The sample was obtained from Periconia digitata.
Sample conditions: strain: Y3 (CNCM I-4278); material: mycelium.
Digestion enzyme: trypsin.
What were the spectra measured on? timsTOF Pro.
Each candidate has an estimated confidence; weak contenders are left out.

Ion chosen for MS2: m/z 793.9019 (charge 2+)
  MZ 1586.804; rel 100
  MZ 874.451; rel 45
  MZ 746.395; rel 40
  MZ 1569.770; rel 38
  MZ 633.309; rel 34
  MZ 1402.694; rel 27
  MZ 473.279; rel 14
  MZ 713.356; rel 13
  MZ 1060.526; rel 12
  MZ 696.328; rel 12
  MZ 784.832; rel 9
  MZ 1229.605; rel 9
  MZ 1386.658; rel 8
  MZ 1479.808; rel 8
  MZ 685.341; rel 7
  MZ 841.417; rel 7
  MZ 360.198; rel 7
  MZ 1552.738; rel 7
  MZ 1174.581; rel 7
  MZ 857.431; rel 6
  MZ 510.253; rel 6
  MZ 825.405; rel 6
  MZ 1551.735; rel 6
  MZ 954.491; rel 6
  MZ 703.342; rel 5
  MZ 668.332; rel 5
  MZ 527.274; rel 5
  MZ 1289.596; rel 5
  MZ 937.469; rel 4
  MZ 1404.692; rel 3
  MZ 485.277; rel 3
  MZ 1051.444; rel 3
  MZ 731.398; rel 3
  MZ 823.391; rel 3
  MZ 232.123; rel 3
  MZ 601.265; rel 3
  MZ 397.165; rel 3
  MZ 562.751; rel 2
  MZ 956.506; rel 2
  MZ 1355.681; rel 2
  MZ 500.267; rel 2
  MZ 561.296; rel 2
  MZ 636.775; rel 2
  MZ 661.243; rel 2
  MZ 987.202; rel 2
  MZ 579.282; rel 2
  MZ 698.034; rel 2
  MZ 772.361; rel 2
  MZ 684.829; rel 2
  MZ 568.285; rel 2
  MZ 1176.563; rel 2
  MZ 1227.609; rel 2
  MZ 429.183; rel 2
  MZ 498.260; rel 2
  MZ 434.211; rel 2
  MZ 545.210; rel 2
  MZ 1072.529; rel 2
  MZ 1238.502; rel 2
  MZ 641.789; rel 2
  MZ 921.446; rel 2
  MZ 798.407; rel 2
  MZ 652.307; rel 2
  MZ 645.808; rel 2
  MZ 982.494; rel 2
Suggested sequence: AILDNWQLC(cam)LQGR
Conf.: very high, 99%
Molecular formula: C69H111N21O20S; Theoretical neutral mass: 1585.8035 Da; Protein: Uncharacterized protein (PDIGIT_LOCUS920, A0A9W4XJZ1); Order not shown by the fragments: A1-I2, G12-R13
Labelled peaks:
- 360.198: y3
- 429.183: internal-NWQ
- 473.279: y4
- 510.253: b5-NH3
- 527.274: b5
- 579.282: y9-NH3^2
- 633.309: y5
- 696.328: b6-NH3
- 713.356: b6
- 746.395: y6
- 823.391: b7-H2O
- 841.417: b7
- 857.431: y7-NH3
- 874.451: y7
- 937.469: b8-NH3
- 954.491: b8
- 1060.526: y8
- 1174.581: y9
- 1227.609: b10
- 1289.596: y10
- 1355.681: b11
- 1402.694: y11
- 1586.804: precursor